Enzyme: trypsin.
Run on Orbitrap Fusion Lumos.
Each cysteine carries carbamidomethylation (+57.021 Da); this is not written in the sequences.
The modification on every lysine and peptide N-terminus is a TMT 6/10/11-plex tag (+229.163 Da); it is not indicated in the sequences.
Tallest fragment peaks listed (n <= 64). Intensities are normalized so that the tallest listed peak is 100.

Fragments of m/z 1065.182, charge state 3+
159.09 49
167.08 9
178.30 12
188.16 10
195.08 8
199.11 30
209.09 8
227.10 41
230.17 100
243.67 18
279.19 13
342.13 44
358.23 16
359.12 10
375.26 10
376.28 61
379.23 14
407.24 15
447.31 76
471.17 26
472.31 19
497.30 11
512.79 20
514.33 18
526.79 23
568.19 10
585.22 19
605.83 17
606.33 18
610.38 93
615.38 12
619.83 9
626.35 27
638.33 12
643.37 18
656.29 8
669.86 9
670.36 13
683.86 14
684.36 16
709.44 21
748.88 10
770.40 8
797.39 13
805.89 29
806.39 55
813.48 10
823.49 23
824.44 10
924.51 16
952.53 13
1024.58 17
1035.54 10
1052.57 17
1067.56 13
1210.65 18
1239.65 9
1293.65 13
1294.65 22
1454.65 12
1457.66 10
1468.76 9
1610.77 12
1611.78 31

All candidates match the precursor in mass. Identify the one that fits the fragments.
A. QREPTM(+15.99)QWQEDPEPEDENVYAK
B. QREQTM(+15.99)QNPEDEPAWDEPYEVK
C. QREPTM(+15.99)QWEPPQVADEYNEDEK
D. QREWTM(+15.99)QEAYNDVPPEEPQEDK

Option A: QREPTM(+15.99)QWQEDPEPEDENVYAK.

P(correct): 99%
Marked peaks:
| m/z | ion |
|---|---|
| 376.28 | y1 |
| 447.31 | y2 |
| 610.38 | y3 |
| 709.44 | y4 |
| 823.49 | y5 |
| 952.53 | y6 |
| 1067.56 | y7 |
| 1293.65 | y9 |
| 358.23 | b1 |
| 514.33 | b2 |
| 643.37 | b3 |
| 638.33 | y9-H2O²⁺ |
| 497.30 | b2-NH3 |
| 626.35 | b3-NH3 |
| 824.44 | b5-NH3 |
| 924.51 | b6-CH4SO |
| 1052.57 | b7-CH4SO |
| 1610.77 | b11-CH4SO |
| 615.38 | a3 |
| 342.13 | internal EDP |
| 359.12 | internal DEN |
| 471.17 | internal EDPE |
| 585.22 | internal PEDEN |
| 159.09 | Imm-W |
| 230.17 | tag ion |